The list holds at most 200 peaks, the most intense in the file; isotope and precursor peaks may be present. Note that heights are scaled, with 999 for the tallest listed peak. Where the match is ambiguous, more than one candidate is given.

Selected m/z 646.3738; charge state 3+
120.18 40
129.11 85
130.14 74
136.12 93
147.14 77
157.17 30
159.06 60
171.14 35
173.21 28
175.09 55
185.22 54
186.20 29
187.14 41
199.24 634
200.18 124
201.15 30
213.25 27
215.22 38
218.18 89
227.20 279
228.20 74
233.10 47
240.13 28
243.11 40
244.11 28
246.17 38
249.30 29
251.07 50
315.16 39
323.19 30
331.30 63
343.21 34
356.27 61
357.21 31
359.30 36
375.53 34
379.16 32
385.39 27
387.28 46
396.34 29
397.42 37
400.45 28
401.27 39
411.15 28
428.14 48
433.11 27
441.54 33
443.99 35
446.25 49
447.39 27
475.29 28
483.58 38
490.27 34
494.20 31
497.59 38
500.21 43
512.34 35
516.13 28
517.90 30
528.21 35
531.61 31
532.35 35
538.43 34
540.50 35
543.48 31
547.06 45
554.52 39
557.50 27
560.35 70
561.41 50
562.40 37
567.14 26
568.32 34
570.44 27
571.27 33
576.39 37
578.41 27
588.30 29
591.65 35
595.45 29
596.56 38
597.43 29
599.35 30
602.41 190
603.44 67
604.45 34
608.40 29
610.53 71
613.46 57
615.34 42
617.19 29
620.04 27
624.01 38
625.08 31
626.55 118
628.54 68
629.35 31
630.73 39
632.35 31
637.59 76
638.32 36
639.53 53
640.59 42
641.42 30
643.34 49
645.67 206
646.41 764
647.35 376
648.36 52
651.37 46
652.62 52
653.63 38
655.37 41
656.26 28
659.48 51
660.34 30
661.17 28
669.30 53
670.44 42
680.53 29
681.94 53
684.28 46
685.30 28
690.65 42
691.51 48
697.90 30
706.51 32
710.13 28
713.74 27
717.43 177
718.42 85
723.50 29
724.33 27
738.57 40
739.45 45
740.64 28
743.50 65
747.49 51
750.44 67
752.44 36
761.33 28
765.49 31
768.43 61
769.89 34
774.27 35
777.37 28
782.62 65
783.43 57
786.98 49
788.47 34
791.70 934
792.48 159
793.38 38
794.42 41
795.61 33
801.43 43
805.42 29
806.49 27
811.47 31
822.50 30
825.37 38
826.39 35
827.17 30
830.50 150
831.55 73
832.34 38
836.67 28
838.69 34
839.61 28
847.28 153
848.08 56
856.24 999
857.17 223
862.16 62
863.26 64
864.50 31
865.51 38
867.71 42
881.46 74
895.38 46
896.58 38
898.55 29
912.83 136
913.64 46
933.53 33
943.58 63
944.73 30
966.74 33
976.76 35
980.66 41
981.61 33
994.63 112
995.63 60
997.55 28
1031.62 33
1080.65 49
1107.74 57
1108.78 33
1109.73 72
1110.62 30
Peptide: LIEPTRGQVLIDGVDIAK
ID confidence: high, 99%
Next best: nothing close
Modified residues: none
Monoisotopic mass: 1936.0993 Da
Precursor error: +0.1 ppm
Cleavages seen: 11 of 17
Residues whose order the peaks leave open: P4-V9, G13-V14
Peak annotations: {"856.24": "y16++", "791.70": "y15++", "199.24": "a2+", "227.20": "b2+", "602.41": "y6+", "717.43": "y7+", "847.28": "y16-H2O++", "830.50": "y8+", "912.83": "y17++", "994.63": "b9+", "218.18": "y2+", "718.42": "y7+ iso1", "129.11": "y1-H2O+", "147.14": "y1+", "831.55": "y8+ iso1", "603.44": "y6+ iso1", "331.30": "y3+", "943.58": "y9+", "356.27": "b3+", "995.63": "b9+ iso1", "446.25": "y4+", "944.73": "y9+ iso1"}

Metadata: The protease used was trypsin. The spectra come from Orbitrap Fusion, and fragmentation was by HCD. Fragment m/z values are accurate only to about 0.5.